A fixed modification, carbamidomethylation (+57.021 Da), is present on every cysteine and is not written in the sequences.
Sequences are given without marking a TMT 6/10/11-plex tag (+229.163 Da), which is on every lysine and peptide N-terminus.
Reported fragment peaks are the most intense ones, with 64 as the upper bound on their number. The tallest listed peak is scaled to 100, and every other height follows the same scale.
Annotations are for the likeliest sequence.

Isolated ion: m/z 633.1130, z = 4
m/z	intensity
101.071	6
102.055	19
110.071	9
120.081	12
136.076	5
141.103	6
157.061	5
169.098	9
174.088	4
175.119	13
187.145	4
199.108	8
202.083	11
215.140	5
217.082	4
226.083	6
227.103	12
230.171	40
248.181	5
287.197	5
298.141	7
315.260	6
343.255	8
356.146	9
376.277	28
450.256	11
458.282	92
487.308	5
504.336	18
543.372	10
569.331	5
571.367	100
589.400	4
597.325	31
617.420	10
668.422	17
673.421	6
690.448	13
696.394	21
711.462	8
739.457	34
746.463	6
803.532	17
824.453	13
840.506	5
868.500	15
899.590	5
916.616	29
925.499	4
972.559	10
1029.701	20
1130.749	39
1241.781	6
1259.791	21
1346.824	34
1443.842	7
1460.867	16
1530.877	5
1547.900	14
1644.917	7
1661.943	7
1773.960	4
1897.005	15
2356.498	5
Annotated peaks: y1 175.119, y3 589.400, y4 690.448, y5 803.532, y6 916.616, y7 1029.701, y8 1130.749, y9 1259.791, y10 1346.824, y11 1460.867, y12 1547.900, y13 1661.943, b1 343.255, b2 458.282, b3 571.367, b4 668.422, b5 739.457, b6 868.500, y4-NH3 673.421, y6-NH3 899.590, y9-H2O 1241.781, y11-NH3 1443.842, y12-NH3 1530.877, y13-NH3 1644.917, y14-NH3 1773.960, a1 315.260, a3 543.372, a5 711.462, a6 840.506, int PA-CO 141.103, int PA 169.098, int NS-CO 174.088, int TI-CO 187.145, int NS 202.083, int TI 215.140, int SE 217.082, int PAE 298.141, E immonium 102.055, whole tag 230.171
Candidate: IDLPAENSNSETIIITGKR (0.99)
PTMs: only the fixed ones | Calculated monoisotopic mass: 2528.4216 Da | Precursor mass error: +0.5 ppm | Backbone bonds with an ion: 17 of 18 | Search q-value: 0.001 | Protein: Vigilin (HDLBP, Q00341) | Protein positions: 615-633 | Observed mass: 2528.423 Da | Residues the ladder does not order: G17-K18

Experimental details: Sample organism: Homo sapiens. The protease used was trypsin. Instrument for these spectra: Q Exactive HF-X. Charge deconvolution was applied to those fragments whose charge was readable.